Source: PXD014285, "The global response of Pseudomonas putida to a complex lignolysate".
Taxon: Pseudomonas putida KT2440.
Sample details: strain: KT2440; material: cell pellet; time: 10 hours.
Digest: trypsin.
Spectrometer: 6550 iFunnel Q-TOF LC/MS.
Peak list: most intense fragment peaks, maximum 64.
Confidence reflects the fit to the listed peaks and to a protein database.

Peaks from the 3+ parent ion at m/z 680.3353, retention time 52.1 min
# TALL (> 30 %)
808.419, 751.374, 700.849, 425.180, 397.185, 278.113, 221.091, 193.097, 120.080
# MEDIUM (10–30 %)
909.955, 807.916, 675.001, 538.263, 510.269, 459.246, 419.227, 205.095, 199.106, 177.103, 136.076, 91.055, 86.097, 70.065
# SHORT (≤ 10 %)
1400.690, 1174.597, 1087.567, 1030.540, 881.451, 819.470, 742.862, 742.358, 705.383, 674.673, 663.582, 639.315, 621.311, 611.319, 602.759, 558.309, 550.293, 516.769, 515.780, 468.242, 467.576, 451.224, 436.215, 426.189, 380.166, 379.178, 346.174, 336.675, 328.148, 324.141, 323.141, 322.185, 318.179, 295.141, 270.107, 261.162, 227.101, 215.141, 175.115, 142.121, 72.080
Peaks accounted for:
70.07 imm(P)
72.08 imm(V)
86.10 imm(L/I)
120.08 imm(F)
136.08 imm(Y)
177.10 int. GF-CO
193.10 a2
199.11 int. TP
205.10 int. GF
215.14 int. IT
221.09 b2
227.10 int. PE
270.11 int. GPD
278.11 b3
318.18 int. GFI
322.19 y2
328.15 int. TPE
397.19 a4
419.23 int. GFIT
425.18 b4
459.25 y3
510.27 a5
515.78 y8++
538.26 b5
558.31 y4
611.32 a6
639.32 b6
700.85 y12++
705.38 y5
742.86 y13-NH3++
751.37 y13++
807.92 y14++
808.42 y14++ 13C
881.45 y15++
909.96 y16++
1030.54 y8
1087.57 y9
1174.60 y10
1400.69 y12
What it could be:
1. GYGFITPESGPDLFVHFR [99%]
Explained intensity: 84%